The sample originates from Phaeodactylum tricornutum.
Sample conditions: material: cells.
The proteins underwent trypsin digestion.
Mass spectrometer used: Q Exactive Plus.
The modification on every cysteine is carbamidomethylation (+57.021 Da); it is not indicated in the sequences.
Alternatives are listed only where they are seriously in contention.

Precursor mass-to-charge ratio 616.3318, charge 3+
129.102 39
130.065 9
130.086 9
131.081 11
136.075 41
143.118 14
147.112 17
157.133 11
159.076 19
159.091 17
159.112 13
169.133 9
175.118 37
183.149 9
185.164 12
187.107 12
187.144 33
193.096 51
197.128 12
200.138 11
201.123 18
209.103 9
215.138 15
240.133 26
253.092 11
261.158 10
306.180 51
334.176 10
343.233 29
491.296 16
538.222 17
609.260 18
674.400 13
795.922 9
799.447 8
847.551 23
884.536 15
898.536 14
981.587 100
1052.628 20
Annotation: 175.118 y1 +R; 674.400 y5; 884.536 y7 +PL; 981.587 y8 +P; 491.296 y8²⁺; 1052.628 y9 +A; 159.076 b2 +AS; 240.133 b3-H2O; 131.081 a2; 159.091 imm W
Possible peptides:
1. ASVAN(+0.98)VDHAPPLSIWLR [80%]
Precursor neutral mass: 1845.974 Da